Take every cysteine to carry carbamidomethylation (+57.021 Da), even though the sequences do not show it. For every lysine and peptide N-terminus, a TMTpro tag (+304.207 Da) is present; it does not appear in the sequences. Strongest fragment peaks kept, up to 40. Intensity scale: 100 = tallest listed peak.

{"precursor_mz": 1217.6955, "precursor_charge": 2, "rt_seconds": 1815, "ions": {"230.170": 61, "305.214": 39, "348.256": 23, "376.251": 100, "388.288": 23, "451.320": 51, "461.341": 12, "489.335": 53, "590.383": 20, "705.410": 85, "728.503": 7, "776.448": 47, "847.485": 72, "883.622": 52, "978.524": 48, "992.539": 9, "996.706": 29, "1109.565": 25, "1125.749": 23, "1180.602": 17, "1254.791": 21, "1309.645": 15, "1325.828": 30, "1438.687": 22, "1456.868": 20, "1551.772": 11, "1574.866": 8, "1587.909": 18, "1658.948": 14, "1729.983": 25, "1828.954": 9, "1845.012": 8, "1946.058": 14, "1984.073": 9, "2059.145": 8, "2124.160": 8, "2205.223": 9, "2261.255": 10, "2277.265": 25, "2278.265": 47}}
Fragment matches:
| m/z | ion |
|---|---|
| 305.214 | intact tag |
| 348.256 | a1+ |
| 376.251 | b1+ |
| 451.320 | y1+ |
| 461.341 | a2+ |
| 489.335 | b2+ |
| 590.383 | b3+ |
| 705.410 | b4+ |
| 776.448 | b5+ |
| 847.485 | b6+ |
| 883.622 | y2+ |
| 978.524 | b7+ |
| 992.539 | b13++ |
| 996.706 | y3+ |
| 1109.565 | b8+ |
| 1125.749 | y4+ |
| 1180.602 | b9+ |
| 1254.791 | y5+ |
| 1309.645 | b10+ |
| 1325.828 | y6+ |
| 1438.687 | b11+ |
| 1456.868 | y7+ |
| 1551.772 | b12+ |
| 1587.909 | y8+ |
| 1658.948 | y9+ |
| 1729.983 | y10+ |
| 1845.012 | y11+ |
| 1946.058 | y12+ |
| 1984.073 | b13+ |
| 2059.145 | y13+ |
Suggested sequence: AITDAAMMAEELKK
Confidence: 99%
Formula: C88[13C]21H187N19[15N]6O31S2 | Intensity explained: 82% | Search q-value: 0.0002 | Order taken from the database: none

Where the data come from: In terms of species, the sample is from Mus musculus. The peptides result from digestion with trypsin. MS/MS acquired on Q Exactive HF.